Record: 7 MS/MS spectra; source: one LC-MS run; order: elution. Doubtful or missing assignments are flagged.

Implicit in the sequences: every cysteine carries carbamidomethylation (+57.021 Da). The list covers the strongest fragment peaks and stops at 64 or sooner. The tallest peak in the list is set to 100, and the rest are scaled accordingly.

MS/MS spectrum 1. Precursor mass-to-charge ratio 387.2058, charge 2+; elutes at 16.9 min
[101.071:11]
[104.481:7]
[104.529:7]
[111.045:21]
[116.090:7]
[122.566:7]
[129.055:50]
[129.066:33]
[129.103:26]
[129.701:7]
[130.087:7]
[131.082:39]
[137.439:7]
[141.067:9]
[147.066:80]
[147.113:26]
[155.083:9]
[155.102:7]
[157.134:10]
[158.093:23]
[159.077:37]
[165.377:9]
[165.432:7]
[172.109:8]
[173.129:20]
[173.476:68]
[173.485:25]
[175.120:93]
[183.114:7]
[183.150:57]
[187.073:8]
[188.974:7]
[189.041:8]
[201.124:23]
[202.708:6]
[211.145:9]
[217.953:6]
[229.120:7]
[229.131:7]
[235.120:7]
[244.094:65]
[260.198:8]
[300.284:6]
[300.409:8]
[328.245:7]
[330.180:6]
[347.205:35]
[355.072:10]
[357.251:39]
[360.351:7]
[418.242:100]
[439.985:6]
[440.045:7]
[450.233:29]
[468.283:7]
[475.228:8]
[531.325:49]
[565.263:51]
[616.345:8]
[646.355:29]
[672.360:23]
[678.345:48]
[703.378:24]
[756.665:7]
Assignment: TGEEPLK (good, 90%)
Modified residues: none | Calculated mass: 772.3967 Da | Backbone bonds with an ion: 5 of 6
Identified fragments:
131.082	a2
357.251	y3
159.077	b2
129.103	y1-H2O
147.113	y1
672.360	y6
141.067	b2-H2O
260.198	y2
130.087	y1-NH3
468.283	y4-H2O
Probable co-eluting peptide: AGDLATAR (2+, m/z 387.71): b2 129.066, y1 175.120, b3 244.094, y3 347.205, y4 418.242, y5 531.325, y6 646.355, y7 703.378

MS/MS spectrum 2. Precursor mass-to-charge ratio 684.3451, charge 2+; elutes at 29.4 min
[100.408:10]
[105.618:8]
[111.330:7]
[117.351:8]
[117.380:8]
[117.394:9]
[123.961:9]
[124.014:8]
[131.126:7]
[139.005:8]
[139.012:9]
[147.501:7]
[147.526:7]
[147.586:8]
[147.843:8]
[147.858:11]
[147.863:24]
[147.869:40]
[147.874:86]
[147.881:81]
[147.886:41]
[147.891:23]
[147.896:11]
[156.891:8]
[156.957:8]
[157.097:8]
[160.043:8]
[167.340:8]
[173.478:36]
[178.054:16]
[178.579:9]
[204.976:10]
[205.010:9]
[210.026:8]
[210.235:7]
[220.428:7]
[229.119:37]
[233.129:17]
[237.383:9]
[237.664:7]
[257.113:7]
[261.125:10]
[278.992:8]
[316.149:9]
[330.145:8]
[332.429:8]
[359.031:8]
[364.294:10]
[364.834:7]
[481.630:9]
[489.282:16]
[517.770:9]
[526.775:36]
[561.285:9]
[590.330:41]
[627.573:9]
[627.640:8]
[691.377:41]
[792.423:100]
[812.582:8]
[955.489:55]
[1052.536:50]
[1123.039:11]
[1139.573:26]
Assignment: LDSPYTTTGTVGR (firm, 99%)
Modified residues: none | Calculated mass: 1366.6729 Da | Backbone bonds with an ion: 7 of 12
Identified fragments:
792.423	y8
955.489	y9
1052.536	y10
691.377	y7
590.330	y6
229.119	b2
526.775	y10²⁺
1139.573	y11
489.282	y5
517.770	y10-H2O²⁺
561.285	y11-H2O²⁺
316.149	b3

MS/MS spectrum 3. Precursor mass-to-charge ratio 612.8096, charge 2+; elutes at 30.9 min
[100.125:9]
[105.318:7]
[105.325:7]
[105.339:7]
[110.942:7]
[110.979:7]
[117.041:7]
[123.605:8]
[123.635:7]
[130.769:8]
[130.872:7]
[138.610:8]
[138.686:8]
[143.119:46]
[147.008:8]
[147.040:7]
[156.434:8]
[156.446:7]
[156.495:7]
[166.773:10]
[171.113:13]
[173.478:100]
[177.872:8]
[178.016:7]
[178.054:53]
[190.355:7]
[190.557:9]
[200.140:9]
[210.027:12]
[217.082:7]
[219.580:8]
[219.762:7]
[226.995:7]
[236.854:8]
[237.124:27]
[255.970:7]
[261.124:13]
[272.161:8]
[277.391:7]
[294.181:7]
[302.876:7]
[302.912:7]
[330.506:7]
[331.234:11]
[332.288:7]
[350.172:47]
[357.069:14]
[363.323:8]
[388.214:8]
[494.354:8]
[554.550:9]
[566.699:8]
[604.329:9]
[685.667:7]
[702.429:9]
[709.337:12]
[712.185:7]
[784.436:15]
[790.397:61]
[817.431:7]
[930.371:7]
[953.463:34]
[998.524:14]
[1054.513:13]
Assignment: GITYTENDIAK (good, 90%)
Modified residues: none | Calculated mass: 1223.6034 Da | Backbone bonds with an ion: 4 of 10
Identified fragments:
790.397	y7
143.119	a2
953.463	y8
1054.513	y9
171.113	b2
331.234	y3
200.140	y2-H2O
272.161	b3

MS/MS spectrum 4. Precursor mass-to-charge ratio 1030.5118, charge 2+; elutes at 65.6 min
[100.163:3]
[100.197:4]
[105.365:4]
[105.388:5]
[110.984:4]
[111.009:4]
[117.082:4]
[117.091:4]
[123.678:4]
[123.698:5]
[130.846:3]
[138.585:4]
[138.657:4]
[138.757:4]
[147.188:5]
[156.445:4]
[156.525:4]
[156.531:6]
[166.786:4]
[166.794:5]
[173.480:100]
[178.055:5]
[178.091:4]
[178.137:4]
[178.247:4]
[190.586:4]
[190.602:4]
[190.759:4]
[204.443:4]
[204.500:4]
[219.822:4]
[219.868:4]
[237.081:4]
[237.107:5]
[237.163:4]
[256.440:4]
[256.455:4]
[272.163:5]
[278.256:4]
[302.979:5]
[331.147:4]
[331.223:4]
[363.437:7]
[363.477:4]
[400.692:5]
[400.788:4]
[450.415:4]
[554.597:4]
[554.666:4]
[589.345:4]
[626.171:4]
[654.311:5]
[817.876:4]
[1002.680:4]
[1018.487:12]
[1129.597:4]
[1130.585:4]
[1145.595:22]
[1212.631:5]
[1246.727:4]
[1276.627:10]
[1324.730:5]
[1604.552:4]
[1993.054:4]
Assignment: SALANAQQMPGVDVDAM(+15.99)VVK (tentative, 45%); or SALANAQQM(+15.99)PGVDVDAMVVK (speculative, 15%)
Identified fragments for the first candidate:
1145.595	y11
1276.627	y12
272.163	b3
1212.631	y12-CH4SO

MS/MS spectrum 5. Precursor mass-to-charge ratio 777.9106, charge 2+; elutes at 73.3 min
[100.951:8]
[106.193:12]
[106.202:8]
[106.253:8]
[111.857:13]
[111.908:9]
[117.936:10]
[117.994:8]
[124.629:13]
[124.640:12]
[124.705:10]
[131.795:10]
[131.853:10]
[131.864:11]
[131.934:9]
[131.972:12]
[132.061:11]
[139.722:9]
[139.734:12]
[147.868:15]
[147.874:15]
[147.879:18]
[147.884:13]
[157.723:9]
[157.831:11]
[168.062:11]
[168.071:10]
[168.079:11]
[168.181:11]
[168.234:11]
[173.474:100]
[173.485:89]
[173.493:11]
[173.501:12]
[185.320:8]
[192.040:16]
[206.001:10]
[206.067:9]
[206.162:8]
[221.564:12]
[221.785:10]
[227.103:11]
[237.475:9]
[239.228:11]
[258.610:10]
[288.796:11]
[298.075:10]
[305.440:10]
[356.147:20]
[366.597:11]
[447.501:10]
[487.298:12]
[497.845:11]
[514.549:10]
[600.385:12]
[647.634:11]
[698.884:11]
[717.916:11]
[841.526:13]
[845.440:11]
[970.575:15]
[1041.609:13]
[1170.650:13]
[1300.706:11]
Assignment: GTPEEAEQLLALGAR (good, 90%)
Modified residues: none | Calculated mass: 1553.8049 Da | Backbone bonds with an ion: 7 of 14
Identified fragments:
970.575	y9
841.526	y8
1041.609	y10
1170.650	y11
487.298	y5
600.385	y6
698.884	y13²⁺

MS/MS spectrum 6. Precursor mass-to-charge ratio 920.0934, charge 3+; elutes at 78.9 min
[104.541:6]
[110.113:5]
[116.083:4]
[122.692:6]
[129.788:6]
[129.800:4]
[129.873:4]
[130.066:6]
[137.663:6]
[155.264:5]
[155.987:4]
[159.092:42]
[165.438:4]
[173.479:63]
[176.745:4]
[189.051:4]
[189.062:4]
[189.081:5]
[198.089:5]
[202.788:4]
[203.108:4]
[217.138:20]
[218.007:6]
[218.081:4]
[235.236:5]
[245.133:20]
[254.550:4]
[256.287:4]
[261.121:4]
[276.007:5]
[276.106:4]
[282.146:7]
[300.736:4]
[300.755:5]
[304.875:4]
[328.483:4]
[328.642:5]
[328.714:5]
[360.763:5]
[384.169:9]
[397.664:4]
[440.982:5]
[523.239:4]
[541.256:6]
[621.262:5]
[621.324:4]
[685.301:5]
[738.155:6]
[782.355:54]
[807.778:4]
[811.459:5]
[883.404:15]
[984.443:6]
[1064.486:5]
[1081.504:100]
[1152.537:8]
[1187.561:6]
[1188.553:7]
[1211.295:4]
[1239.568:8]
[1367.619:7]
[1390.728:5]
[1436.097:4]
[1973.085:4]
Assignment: MIVANATGCSSIWGASAPTTPYCTNK (good, 90%)
Modified residues: only the fixed ones | Calculated mass: 2757.2561 Da | Backbone bonds with an ion: 9 of 25
Identified fragments:
1081.504	y9
782.355	y6
159.092	imm. W
245.133	b2
217.138	a2
883.404	y7
1152.537	y10
1239.568	y11
1367.619	y13
1188.553	b12-NH3
984.443	y8
1187.561	b12-H2O
541.256	y9²⁺
685.301	y5
1064.486	y9-NH3

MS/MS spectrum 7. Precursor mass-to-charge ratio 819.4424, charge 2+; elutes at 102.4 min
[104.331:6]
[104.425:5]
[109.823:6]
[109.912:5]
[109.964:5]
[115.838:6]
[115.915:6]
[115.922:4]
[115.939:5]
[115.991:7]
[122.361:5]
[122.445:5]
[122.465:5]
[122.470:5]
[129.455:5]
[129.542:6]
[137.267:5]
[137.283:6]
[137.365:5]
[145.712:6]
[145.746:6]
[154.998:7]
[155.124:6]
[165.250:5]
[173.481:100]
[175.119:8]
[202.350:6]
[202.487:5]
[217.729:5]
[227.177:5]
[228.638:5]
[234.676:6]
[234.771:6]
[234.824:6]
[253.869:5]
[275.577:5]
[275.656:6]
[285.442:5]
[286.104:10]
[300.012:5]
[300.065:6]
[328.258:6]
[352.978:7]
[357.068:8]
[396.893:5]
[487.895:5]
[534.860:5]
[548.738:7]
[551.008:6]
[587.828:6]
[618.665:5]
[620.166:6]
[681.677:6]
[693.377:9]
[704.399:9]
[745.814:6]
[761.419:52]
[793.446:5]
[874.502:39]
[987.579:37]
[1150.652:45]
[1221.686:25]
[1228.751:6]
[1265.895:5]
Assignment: DTSLAYIIGVSELTR (firm, 99%)
Modified residues: none | Calculated mass: 1636.8672 Da | Backbone bonds with an ion: 7 of 14
Identified fragments:
761.419	y7
1150.652	y10
874.502	y8
987.579	y9
1221.686	y11
286.104	b3-H2O
704.399	y6
175.119	y1

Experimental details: Sample species: Nitratidesulfovibrio vulgaris str. Hildenborough. The study examines how the sulfonamide antibiotic sulfamethoxazole (SMX) affects the physiology and proteome of the sulfate-reducing bacterium Nitratidesulfovibrio vulgaris Hildenborough, which transforms SMX anaerobically. Triplicate cultures grown on hydrogen plus acetate with sulfate, with or without 100 µM SMX, and SMX cultures grown with lactate and sulfate were harvested in stationary phase for label-free shotgun proteomics. Cell pellets freeze-thaw lysed, deoxycholate, DTT/IAA, in-solution trypsin digestion, BSA spike, C18 ziptip desalting; nanoLC C18 120-min gradient, Orbitrap Fusion positive mode, CID MS2 in ion trap, label-free. Conditions of this sample: strain: Hildenborough DSM 644; material: whole cell pellet; treatment: no sulfamethoxazole; dose: 0 µM; medium: hydrogen, acetate, sulfate; time: day 31, late stationary phase; extract: tryptic digest of crude extract. The protease here was trypsin. The spectra come from Orbitrap Fusion, and fragmentation was by HCD.